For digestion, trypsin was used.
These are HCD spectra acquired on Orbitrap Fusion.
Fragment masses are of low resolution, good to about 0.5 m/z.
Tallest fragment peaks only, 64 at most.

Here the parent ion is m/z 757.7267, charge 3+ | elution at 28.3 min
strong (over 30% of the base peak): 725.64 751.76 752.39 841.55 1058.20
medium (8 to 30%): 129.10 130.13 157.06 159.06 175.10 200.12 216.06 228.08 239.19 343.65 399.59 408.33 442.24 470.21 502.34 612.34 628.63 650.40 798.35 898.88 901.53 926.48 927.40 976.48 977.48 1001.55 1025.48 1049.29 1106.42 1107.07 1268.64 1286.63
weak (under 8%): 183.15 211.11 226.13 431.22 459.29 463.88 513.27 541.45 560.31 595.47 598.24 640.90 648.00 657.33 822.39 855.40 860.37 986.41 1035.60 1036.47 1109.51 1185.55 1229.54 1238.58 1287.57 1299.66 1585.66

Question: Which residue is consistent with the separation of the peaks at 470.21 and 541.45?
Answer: The spacing of 71.24 matches alanine (A), whose residue mass is 71.04.

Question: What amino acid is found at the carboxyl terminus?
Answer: Residue: arginine (R).

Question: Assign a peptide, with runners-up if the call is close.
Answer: RIAEAAWQVNESTENIGARR (secure, 99%)

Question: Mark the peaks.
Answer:
p-18^3: 751.76
b15-18^2: 841.55
y19^2: 1058.20
y1: 175.10
y9^2: 502.34
b8: 926.48
immonium W: 159.06
b6: 612.34
b19^2 or y19-18^2: 1049.29
a1: 129.10
y6^2: 343.65
b7 or y7-17: 798.35
y16^2: 901.53
b4: 470.21
y18^2: 1001.55
b9: 1025.48
y1-18: 157.06
y4-17 or a4: 442.24
b8 M+1: 927.40
y7^2: 408.33
b11: 1268.64
y9-17: 986.41
y11-17: 1229.54
b8^2: 463.88
y4: 459.29
b5: 541.45
b14: 1585.66

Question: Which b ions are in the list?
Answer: b4, b5, b6, b8, b9, b11 and b14.

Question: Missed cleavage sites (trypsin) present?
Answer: No cut occurred after R1 and R19, so the count is 2.

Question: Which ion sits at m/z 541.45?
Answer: Assignment for m/z 541.45: b5, i.e. the first 5 residues (RIAEA), charge 1+.